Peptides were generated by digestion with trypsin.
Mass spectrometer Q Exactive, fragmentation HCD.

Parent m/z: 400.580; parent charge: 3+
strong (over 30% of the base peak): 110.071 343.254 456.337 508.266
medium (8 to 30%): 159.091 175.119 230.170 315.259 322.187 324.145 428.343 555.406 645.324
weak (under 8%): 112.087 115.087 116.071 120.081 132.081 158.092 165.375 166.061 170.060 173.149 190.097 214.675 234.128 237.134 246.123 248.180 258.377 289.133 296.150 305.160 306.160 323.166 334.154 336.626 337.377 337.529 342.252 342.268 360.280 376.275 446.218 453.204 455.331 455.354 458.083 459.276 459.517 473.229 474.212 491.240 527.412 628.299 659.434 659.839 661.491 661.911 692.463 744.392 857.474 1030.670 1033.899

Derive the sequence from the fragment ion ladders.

Precursor neutral mass is 1198.718 Da (m/z 400.580, charge state 3+).

From the C-terminus, the y series, with water plus one proton (19.018) as its origin:
y1 175.119: +156.101 = R
y2 322.187: +147.068 = F
y3 508.266: +186.079 = W
y4 645.324: +137.058 = H
y5 744.392: +99.068 = V
y6 857.474: +113.082 = L/I
From the final y ion to the full peptide (MH+): 342.25 = L/I with the terminal +229.16

Reading from the N-terminal end, the b series starts at a proton (1.007):
b1 343.254: +342.247 = L/I with the terminal +229.16
b2 456.337: +113.083 = L/I
b3 555.406: +99.069 = V
b4 692.463: +137.057 = H
Final b -> MH+ less water: 489.25 = a stretch that the mass alone does not identify

The peptide in the match is (tmt)-LIVHWFR, at 1198.718 Da by calculation. These steps cannot tell L from I.

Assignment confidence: 99%
Identified fragments: {"110.071": "immonium H", "112.087": "immonium R-17", "120.081": "immonium F", "158.092": "y1-17", "159.091": "immonium W", "175.119": "y1", "230.170": "cleaved tag", "237.134": "internal VH", "246.123": "y3-17(2+)", "296.150": "internal HW-28", "305.160": "y2-17", "306.160": "internal WF-28", "315.259": "a1", "322.187": "y2", "323.166": "y4(2+)", "324.145": "internal HW", "334.154": "internal WF", "343.254": "b1", "428.343": "a2", "456.337": "b2", "491.240": "y3-17", "508.266": "y3", "527.412": "a3", "555.406": "b3", "628.299": "y4-17", "645.324": "y4", "692.463": "b4", "744.392": "y5", "857.474": "y6"}